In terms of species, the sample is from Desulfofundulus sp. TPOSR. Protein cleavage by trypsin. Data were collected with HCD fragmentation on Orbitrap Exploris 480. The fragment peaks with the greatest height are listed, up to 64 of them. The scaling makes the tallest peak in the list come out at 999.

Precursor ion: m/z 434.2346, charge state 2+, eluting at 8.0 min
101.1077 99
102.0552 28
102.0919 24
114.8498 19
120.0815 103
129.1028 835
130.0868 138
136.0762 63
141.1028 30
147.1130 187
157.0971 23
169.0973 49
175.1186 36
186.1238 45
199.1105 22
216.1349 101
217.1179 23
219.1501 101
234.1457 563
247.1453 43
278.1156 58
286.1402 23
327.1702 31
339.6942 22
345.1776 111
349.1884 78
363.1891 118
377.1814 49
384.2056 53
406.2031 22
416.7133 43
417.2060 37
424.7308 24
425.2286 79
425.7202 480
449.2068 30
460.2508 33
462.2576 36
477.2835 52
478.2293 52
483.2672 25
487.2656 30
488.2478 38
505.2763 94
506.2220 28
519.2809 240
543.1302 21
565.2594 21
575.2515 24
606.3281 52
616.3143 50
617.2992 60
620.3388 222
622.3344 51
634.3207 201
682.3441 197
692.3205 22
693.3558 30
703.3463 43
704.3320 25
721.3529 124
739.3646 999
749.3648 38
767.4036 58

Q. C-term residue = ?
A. Lysine [K].

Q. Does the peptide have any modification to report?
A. No reportable modification.

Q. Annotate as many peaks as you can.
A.
* 101.11 = a1
* 102.06 = E immonium
* 129.10 = y1-H2O
* 130.09 = y1-NH3
* 136.08 = Y immonium
* 147.11 = y1
* 157.10 = int. GV
* 169.10 = b2-NH3
* 186.12 = b2
* 216.13 = y2-H2O
* 217.12 = y2-NH3
* 234.15 = y2
* 278.12 = int. GYG
* 286.14 = int. GVE
* 345.18 = y3-H2O
* 349.19 = b3
* 363.19 = y3
* 377.18 = int. GYGV
* 425.23 = prec-H2O++
* 425.72 = prec-NH3++
* 449.21 = int. YGVE
* 462.26 = y4
* 477.28 = a5
* 487.27 = b5-H2O
* 488.25 = b5-NH3
* 505.28 = b5
* 519.28 = y5
* 606.33 = a6
* 616.31 = b6-H2O
* 617.30 = b6-NH3
* 634.32 = b6
* 682.34 = y6
* 693.36 = a7
* 703.35 = b7-H2O
* 704.33 = b7-NH3
* 721.35 = b7
* 739.36 = y7

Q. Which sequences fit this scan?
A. {"KGYGVESK": 0.99}

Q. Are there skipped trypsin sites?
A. The enzyme failed to cut after K1, giving a count of 1.